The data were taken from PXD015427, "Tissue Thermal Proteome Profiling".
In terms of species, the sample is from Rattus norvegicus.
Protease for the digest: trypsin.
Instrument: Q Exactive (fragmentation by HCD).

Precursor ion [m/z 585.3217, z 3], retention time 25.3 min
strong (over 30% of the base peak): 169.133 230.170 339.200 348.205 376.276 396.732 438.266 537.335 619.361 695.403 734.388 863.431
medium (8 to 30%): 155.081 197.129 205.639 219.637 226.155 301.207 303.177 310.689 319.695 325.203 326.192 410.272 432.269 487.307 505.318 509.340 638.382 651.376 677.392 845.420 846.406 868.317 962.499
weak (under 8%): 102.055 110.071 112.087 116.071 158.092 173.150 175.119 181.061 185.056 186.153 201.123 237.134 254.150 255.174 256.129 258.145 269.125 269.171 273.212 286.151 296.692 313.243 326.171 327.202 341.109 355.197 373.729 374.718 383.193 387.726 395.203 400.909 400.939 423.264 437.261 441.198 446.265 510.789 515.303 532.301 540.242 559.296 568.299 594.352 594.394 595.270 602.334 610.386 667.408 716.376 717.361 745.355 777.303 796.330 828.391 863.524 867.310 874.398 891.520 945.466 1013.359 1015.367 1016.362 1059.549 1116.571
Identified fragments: 376.276 = y1 | 505.318 = y2 | 619.361 = y3 | 734.388 = y4 | 863.431 = y5 | 962.499 = y6 | 1059.549 = y7 | 1116.571 = y8 | 301.207 = b1 | 438.266 = b2 | 219.637 = b2^2 | 537.335 = b3 | 269.171 = b3^2 | 638.382 = b4 | 319.695 = b4^2 | 695.403 = b5 | 348.205 = b5^2 | 396.732 = b6^2 | 891.520 = b7 | 446.265 = b7^2 | 510.789 = b8^2 | 568.299 = b9^2 | 487.307 = y2-H2O | 602.334 = y3-NH3 | 716.376 = y4-H2O | 717.361 = y4-NH3 | 845.420 = y5-H2O | 846.406 = y5-NH3 | 945.466 = y6-NH3 | 310.689 = b4-H2O^2 | 677.392 = b5-H2O | 339.200 = b5-H2O^2 | 387.726 = b6-H2O^2 | 437.261 = b7-H2O^2 | 559.296 = b9-H2O^2 | 273.212 = a1 | 410.272 = a2 | 509.340 = a3 | 610.386 = a4 | 667.408 = a5 | 863.524 = a7 | 155.081 = internal-GP | 169.133 = internal-PV-CO | 197.129 = internal-PV | 201.123 = internal-VT | 237.134 = internal-HV | 254.150 = internal-GPV | 256.129 = internal-TGP | 258.145 = internal-VTG | 326.171 = internal-PVE | 355.197 = internal-VTGP | 383.193 = internal-GPVE | 395.203 = internal-HVTG | 441.198 = internal-PVED | 102.055 = Imm-E | 110.071 = Imm-H | 230.170 = tag ion
Suggested sequence: [TMT6plex]-AHVTGPVEDNEK[TMT6plex]
Estimated confidence: 0.99
Theoretical neutral mass: 1752.9412 Da
Precursor mass error: +1.2 ppm
Bonds covered: 11 of 11
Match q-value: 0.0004
Measured neutral mass: 1752.943 Da
Order not fixed by the main ion series: none